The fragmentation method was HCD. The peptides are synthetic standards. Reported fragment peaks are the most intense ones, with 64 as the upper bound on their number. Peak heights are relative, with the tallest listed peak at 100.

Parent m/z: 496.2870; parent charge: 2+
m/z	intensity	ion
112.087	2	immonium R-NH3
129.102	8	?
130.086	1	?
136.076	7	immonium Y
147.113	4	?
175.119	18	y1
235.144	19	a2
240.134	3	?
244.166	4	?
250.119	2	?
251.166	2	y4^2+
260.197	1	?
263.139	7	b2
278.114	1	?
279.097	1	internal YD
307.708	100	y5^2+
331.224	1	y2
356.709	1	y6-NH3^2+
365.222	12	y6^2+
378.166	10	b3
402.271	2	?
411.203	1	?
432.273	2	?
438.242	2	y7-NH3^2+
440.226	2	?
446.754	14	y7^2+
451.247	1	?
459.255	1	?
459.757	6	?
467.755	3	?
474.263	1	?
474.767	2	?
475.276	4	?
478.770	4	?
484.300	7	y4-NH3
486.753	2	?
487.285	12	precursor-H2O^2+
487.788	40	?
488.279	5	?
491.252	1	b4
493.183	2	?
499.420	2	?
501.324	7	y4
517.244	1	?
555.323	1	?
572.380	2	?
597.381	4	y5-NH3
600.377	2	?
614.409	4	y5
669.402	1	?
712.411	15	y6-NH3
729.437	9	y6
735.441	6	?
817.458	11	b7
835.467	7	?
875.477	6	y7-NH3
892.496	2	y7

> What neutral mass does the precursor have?
Neutral mass: 990.559 Da; formula: (m/z − 1.00728) × 2.

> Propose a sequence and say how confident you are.
VYDLGLRR
Estimated probability: 0.99

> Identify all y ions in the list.
y1, y2, y4, y5, y6 and y7.

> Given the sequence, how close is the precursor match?
The m/z should be 496.2878 in theory, so the error is -1.6 ppm.

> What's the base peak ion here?
The peak at m/z 307.708 comes from y5^2+, that is, the last 5 residues (LGLRR), charge 2+.